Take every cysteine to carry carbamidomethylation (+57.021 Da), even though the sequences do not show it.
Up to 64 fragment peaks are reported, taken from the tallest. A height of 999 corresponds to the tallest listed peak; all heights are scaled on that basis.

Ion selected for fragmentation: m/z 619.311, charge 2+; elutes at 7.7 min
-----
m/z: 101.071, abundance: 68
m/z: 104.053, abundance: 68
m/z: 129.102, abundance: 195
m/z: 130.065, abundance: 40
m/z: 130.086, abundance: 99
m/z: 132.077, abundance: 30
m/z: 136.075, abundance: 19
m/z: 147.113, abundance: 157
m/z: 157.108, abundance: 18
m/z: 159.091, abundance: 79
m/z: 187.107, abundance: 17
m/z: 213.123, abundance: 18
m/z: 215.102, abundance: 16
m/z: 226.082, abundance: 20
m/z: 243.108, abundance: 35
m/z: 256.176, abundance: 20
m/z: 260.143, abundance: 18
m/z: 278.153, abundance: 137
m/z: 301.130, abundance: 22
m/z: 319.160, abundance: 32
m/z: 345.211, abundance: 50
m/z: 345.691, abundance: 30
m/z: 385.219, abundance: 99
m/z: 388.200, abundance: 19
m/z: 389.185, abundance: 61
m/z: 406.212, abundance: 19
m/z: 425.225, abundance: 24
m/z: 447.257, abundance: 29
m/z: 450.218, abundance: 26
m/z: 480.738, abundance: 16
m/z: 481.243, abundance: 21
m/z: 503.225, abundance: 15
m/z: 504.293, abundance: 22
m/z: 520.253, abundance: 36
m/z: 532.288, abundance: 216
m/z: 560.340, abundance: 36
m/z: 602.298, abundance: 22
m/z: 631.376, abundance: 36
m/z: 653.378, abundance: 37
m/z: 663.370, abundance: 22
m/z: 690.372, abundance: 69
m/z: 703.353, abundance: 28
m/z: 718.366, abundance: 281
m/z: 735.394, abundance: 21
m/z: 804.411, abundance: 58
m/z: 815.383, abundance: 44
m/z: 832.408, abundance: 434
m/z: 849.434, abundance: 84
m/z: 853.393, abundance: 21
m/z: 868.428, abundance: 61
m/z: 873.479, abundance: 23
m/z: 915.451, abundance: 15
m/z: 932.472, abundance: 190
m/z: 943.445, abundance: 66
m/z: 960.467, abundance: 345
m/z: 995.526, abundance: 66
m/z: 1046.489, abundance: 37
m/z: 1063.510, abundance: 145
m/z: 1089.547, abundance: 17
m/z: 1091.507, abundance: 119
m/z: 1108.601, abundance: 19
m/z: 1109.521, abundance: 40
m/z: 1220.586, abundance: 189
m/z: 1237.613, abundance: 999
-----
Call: RVEFWNQMK - confident
Mods: none; Monoisotopic mass: 1236.6074 Da; Backbone bonds with an ion: 7 of 8; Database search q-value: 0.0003; Precursor neutral mass: 1236.607 Da; Residues the ladder does not order: R1-V2
Peak annotations: y1+ 147.113 | y2+ 278.153 | y3+ 406.212 | y4+ 520.253 | y6+ 853.393 | b2+ 256.176 | b3+ 385.219 | b4+ 532.288 | b5+ 718.366 | b6+ 832.408 | b7+ 960.467 | b7++ 480.738 | b8+ 1091.507 | y1-H2O+ 129.102 | y1-NH3+ 130.086 | y2-H2O+ 260.143 | y3-H2O+ 388.200 | y3-NH3+ 389.185 | y4-NH3+ 503.225 | y8-H2O+ 1063.510 | b6-NH3+ 815.383 | b7-NH3+ 943.445 | a4+ 504.293 | a5+ 690.372 | a6+ 804.411 | a7+ 932.472 | precursor+ 1237.613 | int(NQ) 243.108 | int(WN) 301.130 | Q immonium 101.071 | M immonium 104.053 | W immonium 159.091

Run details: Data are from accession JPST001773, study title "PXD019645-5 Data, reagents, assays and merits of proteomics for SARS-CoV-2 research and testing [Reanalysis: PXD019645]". The proteins underwent trypsin digestion. The instrument in this experiment was Orbitrap Fusion Lumos.